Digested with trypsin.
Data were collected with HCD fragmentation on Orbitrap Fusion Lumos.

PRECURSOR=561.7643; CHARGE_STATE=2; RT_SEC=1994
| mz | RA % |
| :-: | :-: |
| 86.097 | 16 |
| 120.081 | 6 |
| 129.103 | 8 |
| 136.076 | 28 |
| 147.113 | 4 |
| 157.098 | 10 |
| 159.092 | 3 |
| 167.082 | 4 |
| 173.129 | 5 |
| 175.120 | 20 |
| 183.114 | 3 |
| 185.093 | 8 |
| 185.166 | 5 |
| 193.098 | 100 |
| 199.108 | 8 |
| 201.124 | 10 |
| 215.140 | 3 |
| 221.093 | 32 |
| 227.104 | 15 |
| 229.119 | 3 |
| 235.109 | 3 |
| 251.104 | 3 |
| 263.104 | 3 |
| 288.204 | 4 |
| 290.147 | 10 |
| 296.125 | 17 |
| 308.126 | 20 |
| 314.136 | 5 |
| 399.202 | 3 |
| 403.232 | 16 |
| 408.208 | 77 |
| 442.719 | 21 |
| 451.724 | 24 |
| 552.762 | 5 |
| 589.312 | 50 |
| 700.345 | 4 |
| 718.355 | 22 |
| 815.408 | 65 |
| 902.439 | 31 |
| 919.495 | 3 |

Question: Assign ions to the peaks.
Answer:
y1 +R 175.120
y2 +D 290.147
y3 +I 403.232
y4 +W 589.312
y5 +E 718.355
y6 +P 815.408
y6++ 408.208
y7 +S 902.439
y7++ 451.724
b2 +GY 221.093
b3 +S 308.126
y5-H2O 700.345
y6-H2O++ 399.202
y7-H2O++ 442.719
a2 193.098
precursor-H2O++ 552.762
internal SP-CO 157.098
internal SP-H2O 167.082
internal SP 185.093
internal PE-CO 199.108
internal ID-CO 201.124
internal PE 227.104
internal ID 229.119
internal YS 251.104
internal SPE-H2O 296.125
internal SPE 314.136
Imm-L/I 86.097
Imm-Y 136.076
Imm-W 159.092

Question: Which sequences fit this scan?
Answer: GYSPEWIDR
Assignment confidence: almost certain, 99%

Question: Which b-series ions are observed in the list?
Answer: b2 and b3.

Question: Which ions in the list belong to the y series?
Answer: y1, y2, y3, y4, y5, y6 and y7.

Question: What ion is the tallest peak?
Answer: The signal at m/z 193.098 is annotated a2: the first 2 residues (GY), charge 1+, minus CO.

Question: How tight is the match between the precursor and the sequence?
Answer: Error in ppm: -0.1 (calculated m/z 561.7644).